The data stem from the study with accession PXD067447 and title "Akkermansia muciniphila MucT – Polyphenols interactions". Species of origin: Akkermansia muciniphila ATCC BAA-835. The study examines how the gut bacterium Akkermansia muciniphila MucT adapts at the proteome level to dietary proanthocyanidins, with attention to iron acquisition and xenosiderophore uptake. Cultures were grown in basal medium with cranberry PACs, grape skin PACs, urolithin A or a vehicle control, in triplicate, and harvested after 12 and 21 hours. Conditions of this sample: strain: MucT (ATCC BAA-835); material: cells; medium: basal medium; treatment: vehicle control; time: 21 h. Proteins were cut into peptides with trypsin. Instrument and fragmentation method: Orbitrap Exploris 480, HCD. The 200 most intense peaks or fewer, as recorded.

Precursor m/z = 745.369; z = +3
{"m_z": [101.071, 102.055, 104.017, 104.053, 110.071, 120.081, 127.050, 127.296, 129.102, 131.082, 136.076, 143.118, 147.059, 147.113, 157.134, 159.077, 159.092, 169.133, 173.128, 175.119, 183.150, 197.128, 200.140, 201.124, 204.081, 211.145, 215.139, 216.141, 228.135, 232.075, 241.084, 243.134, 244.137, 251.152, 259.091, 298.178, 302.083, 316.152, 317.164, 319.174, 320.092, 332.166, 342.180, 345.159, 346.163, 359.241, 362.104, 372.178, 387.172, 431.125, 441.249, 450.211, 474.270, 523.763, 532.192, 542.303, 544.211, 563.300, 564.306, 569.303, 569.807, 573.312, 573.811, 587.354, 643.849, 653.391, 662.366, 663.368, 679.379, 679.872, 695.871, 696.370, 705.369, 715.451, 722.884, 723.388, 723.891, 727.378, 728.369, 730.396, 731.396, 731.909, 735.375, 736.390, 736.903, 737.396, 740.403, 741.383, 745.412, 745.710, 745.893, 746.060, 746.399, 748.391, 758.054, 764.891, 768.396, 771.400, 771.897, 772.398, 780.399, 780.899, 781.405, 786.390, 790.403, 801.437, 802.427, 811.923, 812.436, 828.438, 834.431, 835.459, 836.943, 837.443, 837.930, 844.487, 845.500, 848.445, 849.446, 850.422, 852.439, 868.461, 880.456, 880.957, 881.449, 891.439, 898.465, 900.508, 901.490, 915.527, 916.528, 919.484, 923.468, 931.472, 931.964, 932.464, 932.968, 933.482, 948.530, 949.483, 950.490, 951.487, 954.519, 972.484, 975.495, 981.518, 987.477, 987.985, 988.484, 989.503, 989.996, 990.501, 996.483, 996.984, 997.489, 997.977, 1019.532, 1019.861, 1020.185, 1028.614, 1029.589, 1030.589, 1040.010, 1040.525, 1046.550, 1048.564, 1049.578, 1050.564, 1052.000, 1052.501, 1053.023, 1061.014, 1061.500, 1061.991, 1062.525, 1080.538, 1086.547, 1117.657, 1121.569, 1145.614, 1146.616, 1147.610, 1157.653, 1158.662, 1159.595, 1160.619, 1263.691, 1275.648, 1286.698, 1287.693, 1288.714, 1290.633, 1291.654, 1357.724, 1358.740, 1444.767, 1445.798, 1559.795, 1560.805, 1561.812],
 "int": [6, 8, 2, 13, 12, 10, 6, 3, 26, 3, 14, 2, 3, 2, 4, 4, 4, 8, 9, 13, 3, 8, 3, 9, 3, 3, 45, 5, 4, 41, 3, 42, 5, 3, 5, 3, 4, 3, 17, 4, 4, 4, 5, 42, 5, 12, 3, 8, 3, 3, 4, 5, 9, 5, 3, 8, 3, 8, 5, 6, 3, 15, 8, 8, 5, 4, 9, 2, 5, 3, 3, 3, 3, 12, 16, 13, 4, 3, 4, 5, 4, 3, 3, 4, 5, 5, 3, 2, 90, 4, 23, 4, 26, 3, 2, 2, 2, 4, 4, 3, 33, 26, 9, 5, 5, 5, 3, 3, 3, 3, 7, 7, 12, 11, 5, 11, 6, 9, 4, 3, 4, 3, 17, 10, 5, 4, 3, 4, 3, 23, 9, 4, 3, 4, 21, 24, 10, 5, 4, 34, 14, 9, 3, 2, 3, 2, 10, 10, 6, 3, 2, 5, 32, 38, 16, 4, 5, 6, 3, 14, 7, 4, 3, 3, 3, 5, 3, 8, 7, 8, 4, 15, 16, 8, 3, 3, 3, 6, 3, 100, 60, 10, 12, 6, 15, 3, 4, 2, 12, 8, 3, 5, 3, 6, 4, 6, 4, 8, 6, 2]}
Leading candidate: IEECSIDSAEELAEKIDALR
How sure: confident
Chemical formula: C93H156N24O37S; Bond coverage: 18 of 19; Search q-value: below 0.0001; Source protein: Serine/threonine protein kinase (Amuc_0078, B2ULD4); Residues: 265-284; Observed mass: 2233.085 Da; Residues whose order the peaks leave open: A18-L19
Identified fragments:
* 175.119 = y(1)
* 359.241 = y(3)
* 474.270 = y(4)
* 587.354 = y(5)
* 715.451 = y(6)
* 844.487 = y(7)
* 915.527 = y(8)
* 1028.614 = y(9)
* 1157.653 = y(10)
* 1286.698 = y(11)
* 643.849 = y(11)^2
* 1357.724 = y(12)
* 679.379 = y(12)^2
* 1444.767 = y(13)
* 722.884 = y(13)^2
* 1559.795 = y(14)
* 780.399 = y(14)^2
* 836.943 = y(15)^2
* 880.456 = y(16)^2
* 931.964 = y(17)^2
* 996.483 = y(18)^2
* 1061.014 = y(19)^2
* 243.134 = b(2)
* 372.178 = b(3)
* 771.400 = y(14)-H2O^2
* 771.897 = y(14)-NH3^2
* 828.438 = y(15)-NH3^2
* 987.477 = y(18)-H2O^2
* 1052.000 = y(19)-H2O^2
* 544.211 = b(5)-H2O
* 215.139 = a(2)
* 302.083 = internal ECS-H2O
* 316.152 = internal SID
* 320.092 = internal ECS
* 362.104 = internal EEC
* 102.055 = E immonium
* 216.141 = a(2) iso1
* 244.137 = b(2) iso1
* 723.388 = y(13)^2 iso1
* 723.891 = y(13)^2 iso2
* 772.398 = y(14)-NH3^2 iso1
* 780.899 = y(14)^2 iso1
* 781.405 = y(14)^2 iso2
* 837.443 = y(15)^2 iso1
* 880.957 = y(16)^2 iso1
* 916.528 = y(8) iso1
* 932.464 = y(17)^2 iso1
* 932.968 = y(17)^2 iso2
* 987.985 = y(18)-H2O^2 iso1
* 988.484 = y(18)-H2O^2 iso2
* 996.984 = y(18)^2 iso1
* 997.489 = y(18)^2 iso2
* 1052.501 = y(19)-H2O^2 iso1
* 1158.662 = y(10) iso1
* 1287.693 = y(11) iso1
* 1560.805 = y(14) iso1
* 1561.812 = y(14) iso2